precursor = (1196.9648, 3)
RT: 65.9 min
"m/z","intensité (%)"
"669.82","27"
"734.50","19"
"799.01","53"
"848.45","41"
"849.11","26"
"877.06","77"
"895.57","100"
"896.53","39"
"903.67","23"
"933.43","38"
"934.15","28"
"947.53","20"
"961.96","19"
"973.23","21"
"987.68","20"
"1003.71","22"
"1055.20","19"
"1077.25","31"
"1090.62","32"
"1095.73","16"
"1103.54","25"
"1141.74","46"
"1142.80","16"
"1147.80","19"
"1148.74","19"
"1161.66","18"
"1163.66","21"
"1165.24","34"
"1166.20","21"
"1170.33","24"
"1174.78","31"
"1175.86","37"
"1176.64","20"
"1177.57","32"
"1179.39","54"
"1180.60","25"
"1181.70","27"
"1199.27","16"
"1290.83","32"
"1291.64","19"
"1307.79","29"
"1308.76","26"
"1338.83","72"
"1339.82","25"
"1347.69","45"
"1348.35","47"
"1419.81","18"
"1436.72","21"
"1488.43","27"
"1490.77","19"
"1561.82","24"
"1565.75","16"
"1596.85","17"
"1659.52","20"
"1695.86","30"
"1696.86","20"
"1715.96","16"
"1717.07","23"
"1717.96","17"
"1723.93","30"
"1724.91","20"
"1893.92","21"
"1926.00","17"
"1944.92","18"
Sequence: [TMTpro]-K[TMTpro]TQEQDEEVGLGTEEDPSLPALLTQPR
Est. probability: 99%
Modified residues: a TMTpro tag on the N-terminus and a TMTpro tag on K1
Chemical formula: C142[13C]14H256N36[15N]4O55
Monoisotopic mass: 3587.8816 Da
Precursor error: -2.5 ppm
Backbone bonds with an ion: 14 of 26
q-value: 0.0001
From protein: DNA-directed RNA polymerase I subunit RPA1 (POLR1A, O95602)
Protein positions: 1458-1484
Species: Homo sapiens
Observed mass: 3587.873 Da
Order not fixed by the main ion series: K1-D6, P17-L19, P20-L22, L23-Q25, P26-R27
Ions assigned:
| m/z | ion |
|---|---|
| 895.57 | y8 |
| 1307.79 | y12 |
| 1436.72 | y13 |
| 1565.75 | y14 |
| 1723.93 | y16 |
| 1893.92 | y18 |
| 947.53 | y18^2 |
| 1338.83 | b6 |
| 669.82 | b6^2 |
| 734.50 | b7^2 |
| 1596.85 | b8 |
| 799.01 | b8^2 |
| 1695.86 | b9 |
| 848.45 | b9^2 |
| 877.06 | b10^2 |
| 933.43 | b11^2 |
| 961.96 | b12^2 |
| 1077.25 | b14^2 |
| 1141.74 | b15^2 |
| 1199.27 | b16^2 |
| 1347.69 | b19^2 |
| 1488.43 | b22^2 |
| 1659.52 | b25^2 |
| 1419.81 | y13-17 |
| 1003.71 | b13-18^2 |
| 1095.73 | y10 or b4 |
| 1174.78 | y11-18 or y22-18^2 |
| 896.53 | y8 M+1 |
| 1308.76 | y12 M+1 |
| 1339.82 | b6 M+1 |
| 1696.86 | b9 M+1 |
| 1724.91 | y16 M+1 |

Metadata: Sample from Homo sapiens. Experimental condition: strain: HEK293T; material: cultured cells; extract: AHA-labelled newly synthesized proteins, streptavidin enrichment. Protein digestion was performed with trypsin. The instrument was Orbitrap Fusion Lumos, and the fragmentation method was CID. The fragment scans are low resolution (about ±0.5 m/z).